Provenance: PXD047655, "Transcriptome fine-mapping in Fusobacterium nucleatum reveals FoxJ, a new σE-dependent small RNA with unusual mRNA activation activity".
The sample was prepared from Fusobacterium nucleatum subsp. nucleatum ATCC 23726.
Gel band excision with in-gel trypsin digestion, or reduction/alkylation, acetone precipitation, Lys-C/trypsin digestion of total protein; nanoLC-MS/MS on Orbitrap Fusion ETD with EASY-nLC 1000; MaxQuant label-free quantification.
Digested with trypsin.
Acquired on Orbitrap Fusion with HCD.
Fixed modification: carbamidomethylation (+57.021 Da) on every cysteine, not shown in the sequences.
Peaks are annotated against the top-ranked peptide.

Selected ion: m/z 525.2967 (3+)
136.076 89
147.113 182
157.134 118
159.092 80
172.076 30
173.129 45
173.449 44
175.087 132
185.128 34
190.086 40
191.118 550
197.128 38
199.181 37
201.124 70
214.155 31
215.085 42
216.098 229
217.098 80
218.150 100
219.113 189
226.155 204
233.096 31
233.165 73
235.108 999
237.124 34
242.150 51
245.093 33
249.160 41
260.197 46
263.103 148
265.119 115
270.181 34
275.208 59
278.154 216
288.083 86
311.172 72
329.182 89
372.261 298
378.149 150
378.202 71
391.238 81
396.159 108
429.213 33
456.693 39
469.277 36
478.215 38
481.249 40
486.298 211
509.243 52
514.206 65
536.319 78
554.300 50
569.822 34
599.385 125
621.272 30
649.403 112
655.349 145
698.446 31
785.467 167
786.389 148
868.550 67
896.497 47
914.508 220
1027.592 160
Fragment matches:
147.113 → y1
275.208 → y2
372.261 → y3
599.385 → y5
785.467 → y6
914.508 → y7
1027.592 → y8
219.113 → b2
469.277 → y4-NH3
896.497 → y7-H2O
569.822 → y9-NH3 2+
191.118 → a2
311.172 → int(LSQ-H2O)
329.182 → int(LSQ)
429.213 → int(IEW)
159.092 → imm W
Call: AFLSQIEWLNPKK [0.99]
Formula: C75H116N18O19; Monoisotopic mass: 1572.8664 Da; Precursor mass error: +1.2 ppm; Intensity explained: 33%; Protein match: Uncharacterized protein (HMPREF0397_0003, D5R9W8); Observed mass: 1572.868 Da; Order not shown by the fragments: A1-F2, L3-Q5, L9-N10
Another precursor seems to contribute: DFMTYIMK/2 at m/z 524.75, with b2 263.103, y2 278.154, y3 391.238, y4 554.300, y5 655.349, y6 786.389